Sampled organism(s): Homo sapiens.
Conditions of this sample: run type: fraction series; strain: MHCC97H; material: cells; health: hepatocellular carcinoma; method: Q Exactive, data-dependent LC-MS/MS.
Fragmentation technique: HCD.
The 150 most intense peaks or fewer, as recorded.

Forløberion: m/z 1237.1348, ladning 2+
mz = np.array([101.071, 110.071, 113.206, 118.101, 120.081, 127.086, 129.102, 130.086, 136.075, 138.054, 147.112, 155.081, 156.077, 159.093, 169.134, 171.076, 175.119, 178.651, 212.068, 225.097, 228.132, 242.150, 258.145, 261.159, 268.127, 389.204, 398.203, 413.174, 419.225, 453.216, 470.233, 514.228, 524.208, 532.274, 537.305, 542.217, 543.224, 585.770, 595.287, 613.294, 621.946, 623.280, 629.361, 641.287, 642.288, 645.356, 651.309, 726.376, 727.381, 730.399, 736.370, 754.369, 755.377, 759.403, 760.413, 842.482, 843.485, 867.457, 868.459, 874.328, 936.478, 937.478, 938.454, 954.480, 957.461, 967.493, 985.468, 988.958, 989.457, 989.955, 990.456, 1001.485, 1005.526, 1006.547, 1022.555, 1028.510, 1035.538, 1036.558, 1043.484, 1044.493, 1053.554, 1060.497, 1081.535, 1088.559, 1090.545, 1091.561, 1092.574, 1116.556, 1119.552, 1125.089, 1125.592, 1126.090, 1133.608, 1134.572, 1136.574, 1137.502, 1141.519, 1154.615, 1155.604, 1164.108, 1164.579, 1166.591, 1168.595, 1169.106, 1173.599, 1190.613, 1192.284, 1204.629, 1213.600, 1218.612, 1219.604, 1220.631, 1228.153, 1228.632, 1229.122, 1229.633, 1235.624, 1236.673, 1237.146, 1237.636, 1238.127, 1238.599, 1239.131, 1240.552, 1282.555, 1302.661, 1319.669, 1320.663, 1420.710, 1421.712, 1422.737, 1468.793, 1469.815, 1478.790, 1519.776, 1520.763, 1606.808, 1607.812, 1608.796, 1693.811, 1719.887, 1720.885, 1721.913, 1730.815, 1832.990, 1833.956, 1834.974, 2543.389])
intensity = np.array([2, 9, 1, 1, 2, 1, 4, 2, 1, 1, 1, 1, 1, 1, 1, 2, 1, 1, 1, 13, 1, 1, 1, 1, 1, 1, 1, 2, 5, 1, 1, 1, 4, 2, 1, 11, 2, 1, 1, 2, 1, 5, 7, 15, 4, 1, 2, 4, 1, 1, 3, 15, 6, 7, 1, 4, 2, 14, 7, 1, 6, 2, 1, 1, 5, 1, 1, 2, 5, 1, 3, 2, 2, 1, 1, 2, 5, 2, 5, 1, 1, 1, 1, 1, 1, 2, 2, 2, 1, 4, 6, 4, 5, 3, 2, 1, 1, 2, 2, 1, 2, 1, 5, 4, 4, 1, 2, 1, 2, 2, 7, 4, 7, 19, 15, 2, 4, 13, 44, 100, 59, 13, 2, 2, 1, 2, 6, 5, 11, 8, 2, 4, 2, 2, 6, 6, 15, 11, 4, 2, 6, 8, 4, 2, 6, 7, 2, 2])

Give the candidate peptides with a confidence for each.
HSSTEVLLSVTGEQYGRPISGQK, 99%

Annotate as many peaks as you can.
ion	m/z
y1	147.112
y4	419.225
y6	629.361
y8	842.482
y9	1005.526
y10	1133.608
y12	1319.669
y13	1420.710
y14	1519.776
y15	1606.808
y16	1719.887
y17	1832.990
y21^2	1125.089
y22^2	1168.595
b2	225.097
b4	413.174
b5	542.217
b6	641.287
b7	754.369
b8	867.457
b9	954.480
b10	1053.554
b11	1154.615
y1-18	129.102
y1-17	130.086
y2-17	258.145
y10-17	1116.556
y12-17	1302.661
y19-17^2	1022.555
b5-18	524.208
b6-18	623.280
b7-18	736.370
b9-18	936.478
b10-18	1035.538
b11-18	1136.574
b21-17^2	1091.561
a6	613.294
a7	726.376
parent-18^2	1228.153
parent-17^2	1228.632
Imm-Q	101.071
Imm-H	110.071
Imm-Y	136.075
b5 13C	543.224
b6 13C	642.288
a7 13C	727.381
b7 13C	755.377
y8 13C	843.485
b8 13C	868.459
b9-18 13C	937.478
y21^2 13C	1125.592
y21^2 13C2	1126.090
y22^2 13C	1169.106
y12 13C	1320.663
y13 13C	1421.712
y15 13C	1607.812
y16 13C	1720.885

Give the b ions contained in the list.
b2, b4, b5, b6, b7, b8, b9, b10 and b11.

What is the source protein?
Stromal cell-derived factor 2 (SDF2, Q99470), residues 152 to 174.

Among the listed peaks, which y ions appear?
y1, y4, y6, y8, y9, y10, y12, y13, y14, y15, y16, y17, y21 and y22.